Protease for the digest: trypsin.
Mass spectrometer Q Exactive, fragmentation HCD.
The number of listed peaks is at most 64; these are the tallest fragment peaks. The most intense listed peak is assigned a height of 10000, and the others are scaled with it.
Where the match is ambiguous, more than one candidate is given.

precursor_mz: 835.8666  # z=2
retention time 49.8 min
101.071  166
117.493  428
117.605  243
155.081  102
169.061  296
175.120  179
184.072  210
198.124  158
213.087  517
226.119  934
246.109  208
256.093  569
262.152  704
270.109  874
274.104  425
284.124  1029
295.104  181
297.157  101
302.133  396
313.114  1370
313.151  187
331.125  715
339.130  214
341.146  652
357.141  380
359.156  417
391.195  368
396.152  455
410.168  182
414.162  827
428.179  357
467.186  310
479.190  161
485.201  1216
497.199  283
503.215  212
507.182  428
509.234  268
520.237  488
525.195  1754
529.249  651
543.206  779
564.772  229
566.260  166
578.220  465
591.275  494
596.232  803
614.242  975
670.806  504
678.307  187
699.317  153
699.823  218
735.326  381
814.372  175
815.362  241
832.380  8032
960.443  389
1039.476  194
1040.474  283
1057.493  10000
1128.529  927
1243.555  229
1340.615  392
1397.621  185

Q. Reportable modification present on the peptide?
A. Yes. Modification list: acetylation on the N-terminus.

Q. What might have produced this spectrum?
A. (ac)-SGSGPDAPQPGSAEESR (confidence 99%)

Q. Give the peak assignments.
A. 101.071 (imm. Q); 155.081 (int(GP)); 169.061 (b2-H2O); 175.120 (y1); 198.124 (int(PQ-CO)); 213.087 (int(PD)); 226.119 (int(PQ)); 246.109 (a3); 256.093 (b3-H2O); 262.152 (y2); 270.109 (int(GPD)); 274.104 (b3); 284.124 (int(PDA)); 297.157 (int(APQ)); 313.114 (b4-H2O); 313.151 (int(PGSA)); 331.125 (b4); 341.146 (int(GPDA)); 357.141 (int(SGPD)); 391.195 (y3); 410.168 (b5-H2O); 428.179 (b5); 503.215 (y4-NH3); 509.234 (int(PDAPQ)); 520.237 (y4); 525.195 (b6-H2O); 529.249 (y10^2); 543.206 (b6); 564.772 (y11^2); 591.275 (y5); 596.232 (b7-H2O); 614.242 (b7); 670.806 (y13^2); 678.307 (y6); 699.317 (y14^2); 699.823 (y14^2+i); 735.326 (y7); 814.372 (y8-H2O); 815.362 (y8-NH3); 832.380 (y8); 960.443 (y9); 1039.476 (y10-H2O); 1040.474 (y10-NH3); 1057.493 (y10); 1128.529 (y11); 1243.555 (y12); 1340.615 (y13); 1397.621 (y14)

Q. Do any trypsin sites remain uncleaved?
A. It has none.

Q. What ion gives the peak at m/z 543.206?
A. m/z 543.206 is due to b6, that is, the first 6 residues (SGSGPD), charge 1+.

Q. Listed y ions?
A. y1, y2, y3, y4, y5, y6, y7, y8, y9, y10, y11, y12, y13 and y14.